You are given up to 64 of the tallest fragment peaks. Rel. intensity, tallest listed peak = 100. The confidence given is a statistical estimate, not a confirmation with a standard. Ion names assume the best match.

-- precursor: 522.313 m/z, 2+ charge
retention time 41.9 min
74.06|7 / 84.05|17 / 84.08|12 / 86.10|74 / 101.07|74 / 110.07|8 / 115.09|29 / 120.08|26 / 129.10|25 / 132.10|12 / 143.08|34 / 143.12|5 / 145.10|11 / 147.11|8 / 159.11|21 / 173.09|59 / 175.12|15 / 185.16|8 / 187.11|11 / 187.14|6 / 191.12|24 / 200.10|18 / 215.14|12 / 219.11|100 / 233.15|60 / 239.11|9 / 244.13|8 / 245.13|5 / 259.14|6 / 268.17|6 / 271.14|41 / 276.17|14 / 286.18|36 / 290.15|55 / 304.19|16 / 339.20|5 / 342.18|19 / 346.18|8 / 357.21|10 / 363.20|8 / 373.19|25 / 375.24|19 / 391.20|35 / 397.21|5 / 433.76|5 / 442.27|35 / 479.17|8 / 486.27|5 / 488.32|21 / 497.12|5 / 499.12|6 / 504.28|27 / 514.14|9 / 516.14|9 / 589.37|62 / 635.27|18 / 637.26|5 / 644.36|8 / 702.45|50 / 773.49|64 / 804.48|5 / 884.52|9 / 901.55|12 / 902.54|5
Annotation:
175.12  y1 +R
276.17  y2 +T
375.24  y3 +V
488.32  y4 +L
589.37  y5 +T
702.45  y6 +L
773.49  y7 +A
901.55  y8 +Q
143.08  b2 +AA
271.14  b3 +Q
342.18  b4 +A
259.14  y2-17
884.52  y8-17
442.27  y8-18^2
115.09  a2
268.17  internal ALT-18
286.18  internal ALT
74.06  imm(T)
84.05  imm(Q-17)
86.10  imm(L/I)
101.07  imm(Q)
Leading candidate: AAQALTLVTR
Probability: 0.99
Mods: none; Elemental formula: C45H82N14O14; Monoisotopic mass: 1042.6135 Da; Explained intensity: 47%; Neutral mass: 1042.611 Da; Residues whose order the peaks leave open: none

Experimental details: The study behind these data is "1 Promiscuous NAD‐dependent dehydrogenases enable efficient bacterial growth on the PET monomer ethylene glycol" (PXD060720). The sample derives from Paracoccus denitrificans SD1. Sample details: material: cells. Proteins were subjected to digestion with trypsin. Recorded with HCD fragmentation (instrument: Orbitrap Exploris 480).